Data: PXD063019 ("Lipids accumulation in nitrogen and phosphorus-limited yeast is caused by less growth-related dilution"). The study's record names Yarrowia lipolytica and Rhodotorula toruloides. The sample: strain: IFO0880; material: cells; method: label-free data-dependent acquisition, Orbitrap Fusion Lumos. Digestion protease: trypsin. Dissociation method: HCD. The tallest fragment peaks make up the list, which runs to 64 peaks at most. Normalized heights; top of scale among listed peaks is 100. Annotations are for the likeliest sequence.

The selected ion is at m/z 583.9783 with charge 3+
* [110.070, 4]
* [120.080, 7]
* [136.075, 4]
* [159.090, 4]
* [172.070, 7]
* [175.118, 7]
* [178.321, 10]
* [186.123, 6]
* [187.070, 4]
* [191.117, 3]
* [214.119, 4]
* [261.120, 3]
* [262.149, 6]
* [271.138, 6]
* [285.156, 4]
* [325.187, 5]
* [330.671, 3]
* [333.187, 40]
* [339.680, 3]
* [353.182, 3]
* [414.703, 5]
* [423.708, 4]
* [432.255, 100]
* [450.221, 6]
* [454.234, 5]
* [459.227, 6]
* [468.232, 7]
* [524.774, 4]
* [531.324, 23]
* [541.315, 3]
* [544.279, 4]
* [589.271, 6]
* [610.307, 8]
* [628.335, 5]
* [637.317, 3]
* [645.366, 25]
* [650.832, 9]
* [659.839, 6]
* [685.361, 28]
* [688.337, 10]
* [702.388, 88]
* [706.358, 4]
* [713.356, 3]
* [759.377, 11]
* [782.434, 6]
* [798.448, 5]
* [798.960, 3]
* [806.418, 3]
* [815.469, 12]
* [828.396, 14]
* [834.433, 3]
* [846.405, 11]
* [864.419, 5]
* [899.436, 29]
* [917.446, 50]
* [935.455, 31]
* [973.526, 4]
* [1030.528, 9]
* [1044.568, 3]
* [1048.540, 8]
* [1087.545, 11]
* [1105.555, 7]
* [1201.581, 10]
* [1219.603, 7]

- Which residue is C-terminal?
  Arginine, i.e. R.

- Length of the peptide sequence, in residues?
  Its length is 18 residues.

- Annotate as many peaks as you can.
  {"175.118": "y1", "262.149": "y2", "333.187": "y3", "432.255": "y4", "531.324": "y5", "645.366": "y6", "702.388": "y7", "815.469": "y8", "1044.568": "y11", "782.434": "y16^2", "187.070": "b2", "864.419": "b9", "935.455": "b10", "468.232": "b10^2", "1048.540": "b11", "524.774": "b11^2", "1105.555": "b12", "1219.603": "b13", "610.307": "b13^2", "659.839": "b14^2", "628.335": "y6-17", "685.361": "y7-17", "798.448": "y8-17", "589.271": "b6-18", "688.337": "b7-18", "759.377": "b8-18", "846.405": "b9-18", "423.708": "b9-18^2", "917.446": "b10-18", "459.227": "b10-18^2", "1030.528": "b11-18", "1087.545": "b12-18", "544.279": "b12-18^2", "1201.581": "b13-18", "650.832": "b14-18^2", "172.070": "internal-GN", "186.123": "internal-NV-28", "214.119": "internal-NV", "271.138": "internal-GNV", "285.156": "internal-IGN", "110.070": "imm. H"}

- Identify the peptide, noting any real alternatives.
  * EGPSVHVASAIGNVVASR [99%]